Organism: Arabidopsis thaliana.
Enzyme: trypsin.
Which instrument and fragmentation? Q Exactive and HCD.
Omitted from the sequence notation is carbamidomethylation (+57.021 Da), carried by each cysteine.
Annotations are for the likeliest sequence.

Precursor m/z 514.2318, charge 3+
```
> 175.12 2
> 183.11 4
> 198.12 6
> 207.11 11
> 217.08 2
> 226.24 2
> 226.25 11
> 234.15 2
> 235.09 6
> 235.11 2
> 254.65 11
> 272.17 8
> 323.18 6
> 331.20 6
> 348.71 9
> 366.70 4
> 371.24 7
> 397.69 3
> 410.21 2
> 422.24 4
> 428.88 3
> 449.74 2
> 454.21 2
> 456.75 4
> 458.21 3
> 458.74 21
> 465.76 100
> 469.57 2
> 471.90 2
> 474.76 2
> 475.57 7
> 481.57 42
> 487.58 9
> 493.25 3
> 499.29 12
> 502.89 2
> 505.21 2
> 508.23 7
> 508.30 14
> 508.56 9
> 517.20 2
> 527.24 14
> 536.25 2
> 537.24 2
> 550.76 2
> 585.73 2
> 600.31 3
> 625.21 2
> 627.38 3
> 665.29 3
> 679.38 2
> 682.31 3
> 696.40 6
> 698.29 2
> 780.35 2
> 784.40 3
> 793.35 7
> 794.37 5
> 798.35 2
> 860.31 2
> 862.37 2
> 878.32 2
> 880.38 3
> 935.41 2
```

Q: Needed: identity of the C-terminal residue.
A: R = arginine.

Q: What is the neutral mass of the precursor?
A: 1539.674 Da; that is (m/z − 1.00728) times 3.

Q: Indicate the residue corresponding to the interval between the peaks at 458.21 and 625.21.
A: The interval measures 167.00 and matches serine (S) with phosphorylation, residue mass 167.00.

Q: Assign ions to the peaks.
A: y1 (175.12), y2 (272.17), y3 (371.24), y4 (508.30), y4(2+) (254.65), y5(2+) (323.18), y6(2+) (366.70), y7(2+) (410.21), y8(2+) (458.74), b3 (458.21), b4 (625.21), b8(2+) (517.20), b9(2+) (585.73), y8-H2O(2+) (449.74), y9-H3PO4(2+) (493.25), y10-H3PO4(2+) (550.76), b4-H3PO4 (527.24), b7-H3PO4 (798.35), b7-H2O (878.32), b8-H3PO4 (935.41), precursor-H3PO4(3+) (481.57), precursor-H2O(3+) (508.23), precursor-NH3(3+) (508.56)

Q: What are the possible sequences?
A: WRDS[Phospho]PSSHHVPR
Estimated confidence: 0.99

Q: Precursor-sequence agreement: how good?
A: The calculated m/z equals 514.2317; accordingly, the error equals +0.2 ppm.

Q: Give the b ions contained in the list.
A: b3, b4, b8 and b9.